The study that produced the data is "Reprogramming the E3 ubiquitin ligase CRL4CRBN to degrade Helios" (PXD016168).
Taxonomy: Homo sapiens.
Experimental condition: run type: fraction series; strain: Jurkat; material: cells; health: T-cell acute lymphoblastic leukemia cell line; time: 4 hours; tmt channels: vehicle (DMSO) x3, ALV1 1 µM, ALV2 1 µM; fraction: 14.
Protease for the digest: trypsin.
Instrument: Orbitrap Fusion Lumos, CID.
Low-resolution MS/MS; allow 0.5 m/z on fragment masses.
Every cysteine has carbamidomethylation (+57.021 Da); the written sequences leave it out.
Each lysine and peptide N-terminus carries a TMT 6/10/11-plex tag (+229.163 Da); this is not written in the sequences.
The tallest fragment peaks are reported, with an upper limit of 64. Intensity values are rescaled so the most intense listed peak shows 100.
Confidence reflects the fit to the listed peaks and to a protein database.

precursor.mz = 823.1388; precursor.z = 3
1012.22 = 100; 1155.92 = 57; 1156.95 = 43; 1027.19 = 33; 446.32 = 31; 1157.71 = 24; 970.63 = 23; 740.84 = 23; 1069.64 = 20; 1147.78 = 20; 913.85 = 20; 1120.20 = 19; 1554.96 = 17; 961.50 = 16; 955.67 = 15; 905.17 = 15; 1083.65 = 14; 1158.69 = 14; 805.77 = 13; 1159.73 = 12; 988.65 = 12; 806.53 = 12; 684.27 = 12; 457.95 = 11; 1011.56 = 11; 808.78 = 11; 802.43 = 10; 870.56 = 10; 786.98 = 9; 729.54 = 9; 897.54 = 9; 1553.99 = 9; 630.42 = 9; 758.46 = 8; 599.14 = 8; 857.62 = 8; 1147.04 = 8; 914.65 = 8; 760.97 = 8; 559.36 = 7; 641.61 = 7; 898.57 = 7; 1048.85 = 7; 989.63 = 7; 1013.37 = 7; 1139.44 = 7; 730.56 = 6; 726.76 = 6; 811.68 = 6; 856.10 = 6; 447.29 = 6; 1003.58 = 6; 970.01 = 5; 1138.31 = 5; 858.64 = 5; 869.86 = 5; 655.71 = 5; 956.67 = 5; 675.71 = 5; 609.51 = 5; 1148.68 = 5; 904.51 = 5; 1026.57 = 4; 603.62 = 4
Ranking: {"TDLAQRPANLGLMQSLLLQR": "very high, 99%"}
Modifications: only the fixed ones | Mass error: +0.1 ppm | Share of listed intensity explained: 28% | Bond coverage: 15 of 19 | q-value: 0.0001 | Source protein: [Pyruvate dehydrogenase [acetyl-transferring]]-phosphatase 2, mitochondrial (PDP2, Q9P2J9) | Location: 439-458 | Organism: Homo sapiens | Measured neutral mass: 2466.395 Da | Residues the ladder does not order: T1-D2, P7-N9, L18-Q19
Interpreted peaks:
- y6, 729.54
- y7 +Q, 857.62
- y8 +M, 988.65
- y14, 1553.99
- b2 +TD, 446.32
- b3 +L, 559.36
- b4 +A, 630.42
- b5 +Q, 758.46
- b6++ +R, 457.95
- b9++ +PAN, 599.14
- b10++ +L, 655.71
- b11++ +G, 684.27
- b12++ +L, 740.84
- b15++ +MQS, 913.85
- b16++ +L, 970.01
- b17++ +L, 1026.57
- b19++ +LQ, 1147.04
- b6-NH3, 897.54
- b15-H2O++, 904.51
- b19-H2O++, 1138.31
- b7 or y18++, 1011.56
- b2 isotope, 447.29
- y7 isotope, 858.64
- y8 isotope, 989.63